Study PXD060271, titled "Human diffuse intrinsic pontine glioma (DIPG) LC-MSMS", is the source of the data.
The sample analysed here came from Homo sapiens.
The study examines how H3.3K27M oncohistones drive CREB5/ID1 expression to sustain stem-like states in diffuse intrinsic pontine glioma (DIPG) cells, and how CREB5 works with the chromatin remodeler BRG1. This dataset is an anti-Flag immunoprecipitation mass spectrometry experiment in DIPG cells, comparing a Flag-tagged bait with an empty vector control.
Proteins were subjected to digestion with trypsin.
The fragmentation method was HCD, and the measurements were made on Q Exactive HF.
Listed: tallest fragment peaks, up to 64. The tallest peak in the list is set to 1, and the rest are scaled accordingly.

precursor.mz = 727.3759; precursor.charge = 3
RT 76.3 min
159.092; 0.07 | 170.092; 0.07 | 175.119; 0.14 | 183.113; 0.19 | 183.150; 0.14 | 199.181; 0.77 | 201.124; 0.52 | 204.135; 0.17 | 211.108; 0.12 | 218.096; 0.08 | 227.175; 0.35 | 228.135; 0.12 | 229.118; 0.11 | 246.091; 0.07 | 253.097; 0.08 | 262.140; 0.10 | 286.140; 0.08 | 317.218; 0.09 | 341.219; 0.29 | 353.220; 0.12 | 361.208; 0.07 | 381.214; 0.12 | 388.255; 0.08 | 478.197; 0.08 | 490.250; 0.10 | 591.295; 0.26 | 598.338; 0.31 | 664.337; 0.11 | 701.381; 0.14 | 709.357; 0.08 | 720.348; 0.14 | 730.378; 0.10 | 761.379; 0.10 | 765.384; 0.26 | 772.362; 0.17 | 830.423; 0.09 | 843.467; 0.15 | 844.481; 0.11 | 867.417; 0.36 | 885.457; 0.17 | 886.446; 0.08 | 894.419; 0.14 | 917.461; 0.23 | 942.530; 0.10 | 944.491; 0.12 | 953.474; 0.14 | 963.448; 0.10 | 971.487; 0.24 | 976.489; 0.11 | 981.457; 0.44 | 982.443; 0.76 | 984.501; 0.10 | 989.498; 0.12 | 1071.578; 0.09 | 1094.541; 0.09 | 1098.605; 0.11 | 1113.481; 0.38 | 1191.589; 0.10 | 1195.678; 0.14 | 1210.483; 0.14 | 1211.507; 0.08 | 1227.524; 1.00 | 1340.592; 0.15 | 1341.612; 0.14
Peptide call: EVGLLKDM[Oxidation]SPLSETEM[Oxidation]ALGK
Confidence: 0.90
Formula: C92H158N22O34S2
Monoisotopic mass: 2179.0752 Da
Share of listed intensity explained: 31%
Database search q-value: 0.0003
Source protein: Microtubule-associated protein 4 (MAP4, P27816)
Organism: Homo sapiens
Observed mass: 2179.106 Da
Order not fixed by the main ion series: E1-V2, L4-S9, E15-M16, G19-K20
Assignments: 201.124 = a2; 981.457 = y9; 765.384 = y7; 971.487 = b9-H2O; 917.461 = y9-CH4SO; 204.135 = y2; 894.419 = y8; 701.381 = y7-CH4SO; 944.491 = y18-CH4SO^2; 989.498 = b9; 211.108 = b2-H2O; 381.214 = b4-H2O; 976.489 = y18^2; 229.118 = b2; 664.337 = y6; 1191.589 = y11; 963.448 = y9-H2O; 1094.541 = y10; 830.423 = y8-CH4SO; 317.218 = y3; 388.255 = y4; 286.140 = b3; 478.197 = internal-KDM[Oxidation]S